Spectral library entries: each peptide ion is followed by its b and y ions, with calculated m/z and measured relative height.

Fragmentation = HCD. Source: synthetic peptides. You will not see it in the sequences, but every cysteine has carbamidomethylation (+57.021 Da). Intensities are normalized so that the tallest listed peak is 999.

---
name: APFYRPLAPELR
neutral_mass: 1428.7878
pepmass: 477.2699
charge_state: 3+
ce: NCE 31
m_z: [169.097, 175.119, 257.653, 288.203, 316.166, 398.240, 423.237, 458.756, 476.290, 514.298, 557.822, 585.336, 628.345, 631.356, 635.330, 679.883, 795.472, 845.467]
rel_int: [286, 999, 57, 502, 163, 63, 121, 80, 84, 65, 217, 83, 9, 888, 11, 254, 161, 14]
annotation: ["b2", "y1", "y4 2+", "y2", "b3", "y7 2+", "b7 2+", "b8 2+", "y8 2+", "y4", "y9 2+", "y5", "b11 2+", "y10 2+", "b5", "y11 2+", "y7", "b7"]

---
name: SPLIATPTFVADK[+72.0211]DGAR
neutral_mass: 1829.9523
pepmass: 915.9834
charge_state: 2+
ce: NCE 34
m_z: [175.119, 185.092, 298.176, 303.178, 411.260, 618.321, 1248.622, 1349.670, 1420.707]
rel_int: [999, 259, 508, 345, 185, 200, 726, 226, 429]
annotation: ["y1", "b2", "b3", "y3", "b4", "y5", "y11", "y12", "y13"]

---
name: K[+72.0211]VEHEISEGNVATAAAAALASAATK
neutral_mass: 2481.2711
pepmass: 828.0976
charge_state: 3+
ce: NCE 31
m_z: [147.113, 248.160, 300.192, 319.198, 390.235, 402.235, 429.234, 477.267, 512.751, 541.262, 548.304, 566.293, 598.283, 647.817, 661.388, 683.336, 695.336, 732.425, 733.860, 769.378, 794.420, 803.462, 804.897, 808.420, 840.415, 874.499, 875.934, 895.452, 911.453, 945.536, 1016.573, 1024.495, 1081.516, 1092.051, 1117.621, 1141.585, 1188.658, 1195.559, 1294.627, 1365.664, 1401.770]
rel_int: [554, 376, 78, 258, 382, 95, 243, 513, 131, 77, 576, 118, 838, 999, 590, 267, 161, 425, 76, 262, 22, 564, 42, 510, 58, 745, 90, 173, 102, 592, 285, 129, 202, 121, 569, 59, 314, 456, 213, 49, 19]
annotation: ["y1", "y2", "b2", "y3", "y4", "y9 2+", "b3", "y5", "b8 2+", "b9 2+", "y6", "b4", "b10 2+", "b11 2+", "y7", "b12 2+", "b5", "y8", "b13 2+", "b14 2+", "y18 2+", "y9", "b15 2+", "b6", "b16 2+", "y10", "b17 2+", "b7", "b18 2+", "y11", "y12", "b8", "b9", "y23 2+", "y13", "y24 2+", "y14", "b10", "b11", "b12", "y16"]

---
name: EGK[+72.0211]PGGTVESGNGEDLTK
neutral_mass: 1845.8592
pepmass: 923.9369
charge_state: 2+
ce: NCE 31
m_z: [147.113, 187.071, 248.160, 361.245, 387.187, 476.271, 541.262, 593.273, 662.336, 686.305, 699.331, 730.847, 776.378, 833.400, 850.884, 920.432, 1049.475, 1148.543, 1185.538, 1249.591, 1306.612, 1363.634, 1460.686]
rel_int: [239, 244, 202, 100, 999, 119, 142, 7, 224, 9, 71, 831, 135, 199, 69, 377, 348, 141, 29, 33, 159, 193, 625]
annotation: ["y1", "b2", "y2", "y3", "b3", "y4", "b5", "b12 2+", "y6", "b14 2+", "b7", "y15 2+", "y7", "y8", "b17 2+", "y9", "y10", "y11", "b12", "y12", "y13", "y14", "y15"]

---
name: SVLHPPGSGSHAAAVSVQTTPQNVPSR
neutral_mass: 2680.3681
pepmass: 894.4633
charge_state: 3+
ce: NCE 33
m_z: [175.119, 187.108, 359.204, 399.217, 437.251, 458.272, 528.765, 534.303, 564.283, 564.294, 572.315, 599.802, 635.320, 684.855, 728.371, 797.426, 898.474, 919.463, 925.479, 999.522, 1074.543, 1123.070, 1127.559, 1127.580, 1226.649, 1269.633, 1313.681, 1368.702, 1412.749, 1483.786, 1554.802, 1554.823, 1625.861]
rel_int: [79, 119, 320, 72, 562, 61, 310, 48, 387, 387, 91, 805, 999, 189, 90, 586, 283, 95, 39, 481, 59, 456, 532, 532, 216, 52, 697, 81, 199, 101, 137, 137, 75]
annotation: ["y1", "b2", "y3", "y7 2+", "b4", "y4", "b11 2+", "b5", "b12 2+", "y10 2+", "y5", "b13 2+", "b14 2+", "b15 2+", "b16 2+", "y7", "y8", "b10", "y18 2+", "y9", "y22 2+", "y23 2+", "b12", "y10", "y11", "b14", "y12", "b15", "y13", "y14", "b17", "y15", "y16"]

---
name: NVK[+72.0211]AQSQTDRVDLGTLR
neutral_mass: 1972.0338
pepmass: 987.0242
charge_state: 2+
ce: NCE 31
m_z: [175.119, 214.119, 288.203, 389.251, 414.235, 446.272, 465.280, 485.272, 522.793, 559.356, 613.330, 637.347, 674.383, 680.863, 700.362, 707.850, 744.892, 773.452, 792.902, 828.421, 880.469, 929.469, 929.553, 930.003, 1044.496, 1044.580, 1145.627, 1200.597, 1273.686, 1299.665, 1360.718, 1414.692, 1527.776, 1584.798, 1685.845, 1798.929]
rel_int: [328, 30, 24, 21, 234, 37, 105, 82, 5, 999, 19, 8, 63, 10, 4, 6, 40, 26, 3, 20, 39, 6, 264, 8, 64, 20, 3, 12, 11, 25, 16, 515, 79, 4, 36, 7]
annotation: ["y1", "b2", "y2", "y3", "b3", "y4", "y8 2+", "b4", "y9 2+", "y5", "b5", "y11 2+", "y6", "y12 2+", "b6", "b12 2+", "y13 2+", "y7", "b14 2+", "b7", "y15 2+", "b8", "y8", "y16 2+", "b9", "y9", "y10", "b10", "y11", "b11", "y12", "b12", "b13", "b14", "b15", "b16"]

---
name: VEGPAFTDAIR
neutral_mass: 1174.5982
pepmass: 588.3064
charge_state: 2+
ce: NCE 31
m_z: [175.119, 229.118, 286.140, 288.203, 359.240, 383.193, 445.740, 454.230, 474.251, 575.315, 702.346, 722.383, 793.420, 817.373, 890.473, 947.495, 1076.537]
rel_int: [999, 604, 35, 314, 176, 48, 497, 23, 451, 651, 48, 693, 587, 26, 275, 818, 167]
annotation: ["y1", "b2", "b3", "y2", "y3", "b4", "y8 2+", "b5", "y9 2+", "y5", "b7", "y6", "y7", "b8", "y8", "y9", "y10"]

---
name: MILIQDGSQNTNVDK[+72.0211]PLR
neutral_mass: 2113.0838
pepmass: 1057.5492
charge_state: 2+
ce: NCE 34
m_z: [175.119, 245.132, 358.216, 385.256, 471.300, 585.372, 700.399, 799.467, 913.510, 1128.601, 1256.659, 1343.691, 1400.713, 1515.740, 1643.798, 1756.882]
rel_int: [294, 999, 693, 487, 58, 735, 270, 93, 150, 325, 99, 145, 470, 423, 367, 88]
annotation: ["y1", "b2", "b3", "y3", "b4", "y4", "y5", "y6", "y7", "y9", "y10", "y11", "y12", "y13", "y14", "y15"]

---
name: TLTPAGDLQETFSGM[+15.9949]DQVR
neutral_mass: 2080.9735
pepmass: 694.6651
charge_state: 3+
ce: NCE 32
m_z: [175.119, 215.139, 274.187, 316.187, 332.658, 402.246, 404.685, 517.273, 528.743, 593.264, 656.325, 721.330, 883.904, 934.428, 955.430, 1056.478, 1127.558, 1185.521, 1313.579, 1426.663]
rel_int: [999, 947, 176, 368, 30, 216, 19, 150, 44, 107, 42, 262, 42, 25, 129, 133, 122, 81, 35, 14]
annotation: ["y1", "b2", "y2", "b3", "y5 2+", "y3", "y7 2+", "y4", "y9 2+", "y10 2+", "b7", "y6", "y16 2+", "y17 2+", "y8", "y9", "b11", "y10", "y11", "y12"]

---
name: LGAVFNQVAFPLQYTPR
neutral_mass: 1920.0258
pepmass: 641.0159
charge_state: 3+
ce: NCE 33
m_z: [171.113, 175.119, 242.150, 272.172, 341.218, 373.219, 389.216, 437.743, 488.287, 511.277, 536.283, 602.330, 664.341, 730.388, 777.425, 829.457, 874.478, 900.494, 1021.547, 1047.562, 1092.584, 1191.652]
rel_int: [100, 64, 164, 150, 119, 104, 49, 257, 54, 62, 349, 30, 626, 186, 320, 71, 999, 129, 246, 56, 259, 46]
annotation: ["b2", "y1", "b3", "y2", "b4", "y3", "y6 2+", "y7 2+", "b5", "y8 2+", "y4", "b6", "y5", "b7", "y6", "b8", "y7", "b9", "y8", "b10", "y9", "y10"]

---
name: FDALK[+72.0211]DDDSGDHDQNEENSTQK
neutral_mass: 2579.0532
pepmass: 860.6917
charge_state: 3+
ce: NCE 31
m_z: [147.113, 263.103, 275.171, 334.140, 376.219, 447.224, 463.251, 539.244, 577.294, 626.254, 647.340, 665.287, 694.784, 706.337, 751.311, 762.367, 794.827, 835.379, 852.341, 909.854, 937.869, 949.422, 967.368, 1059.412, 1067.426, 1077.481, 1123.968, 1136.474, 1153.452, 1159.486, 1192.508, 1217.000, 1217.481, 1329.567, 1444.594, 1501.615, 1588.647, 1703.674, 1933.728]
rel_int: [136, 908, 105, 999, 89, 105, 138, 3, 111, 3, 66, 65, 9, 89, 27, 15, 145, 57, 106, 172, 13, 86, 680, 115, 561, 49, 107, 2, 3, 97, 76, 60, 53, 60, 2, 26, 8, 2, 1]
annotation: ["y1", "b2", "y2", "b3", "y3", "b4", "y4", "y9 2+", "y5", "b11 2+", "b5", "y11 2+", "b12 2+", "y6", "y13 2+", "b6", "y14 2+", "y7", "y15 2+", "y16 2+", "b16 2+", "y8", "y17 2+", "b18 2+", "y18 2+", "y9", "y19 2+", "b10", "b20 2+", "y20 2+", "y10", "y21 2+", "b21 2+", "y11", "y12", "y13", "y14", "y15", "y17"]